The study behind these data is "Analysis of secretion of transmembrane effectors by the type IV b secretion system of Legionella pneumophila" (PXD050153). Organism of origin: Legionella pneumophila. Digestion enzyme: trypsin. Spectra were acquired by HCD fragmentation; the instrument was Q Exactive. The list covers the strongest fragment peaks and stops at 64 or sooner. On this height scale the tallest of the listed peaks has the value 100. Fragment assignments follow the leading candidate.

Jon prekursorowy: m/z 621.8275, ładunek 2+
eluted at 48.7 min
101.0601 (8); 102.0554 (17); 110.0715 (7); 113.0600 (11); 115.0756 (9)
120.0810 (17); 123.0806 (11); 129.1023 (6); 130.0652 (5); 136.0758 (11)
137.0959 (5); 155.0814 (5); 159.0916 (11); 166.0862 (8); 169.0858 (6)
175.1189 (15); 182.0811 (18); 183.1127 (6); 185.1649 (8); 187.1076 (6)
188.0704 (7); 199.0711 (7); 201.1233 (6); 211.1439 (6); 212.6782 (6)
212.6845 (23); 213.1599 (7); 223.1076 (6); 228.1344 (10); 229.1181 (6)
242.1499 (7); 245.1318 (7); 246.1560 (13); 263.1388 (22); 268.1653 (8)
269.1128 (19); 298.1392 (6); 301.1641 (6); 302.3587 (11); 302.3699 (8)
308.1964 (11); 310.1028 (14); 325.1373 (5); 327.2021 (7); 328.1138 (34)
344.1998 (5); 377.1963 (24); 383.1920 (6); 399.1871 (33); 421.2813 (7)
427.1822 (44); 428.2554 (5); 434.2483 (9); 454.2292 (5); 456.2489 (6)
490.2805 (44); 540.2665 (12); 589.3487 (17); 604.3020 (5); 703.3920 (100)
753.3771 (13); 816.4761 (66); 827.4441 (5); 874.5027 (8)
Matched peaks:
ion	m/z
y1 +R	175.1189
y2 +A	246.1560
y3 +M	377.1963
y4 +L	490.2805
y5 +V	589.3487
y6 +N	703.3920
y7 +I	816.4761
b2 +(pyro)-QS	199.0711
b3 +E	328.1138
b4 +V	427.1822
b5 +I	540.2665
b7 +NV	753.3771
b3-H2O	310.1028
a4	399.1871
internal-VI-CO	185.1649
internal-EV-CO	201.1233
internal-VI	213.1599
internal-IN	228.1344
internal-EV	229.1181
internal-LM	245.1318
internal-VIN	327.2021
internal-VLM	344.1998
immonium E	102.0554
Peptide: (pyro)-QSEVINVLMAR
How sure: near certain
Other contenders: none
Precursor error: -2.7 ppm
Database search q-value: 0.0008
Order not shown by the fragments: Q1-S2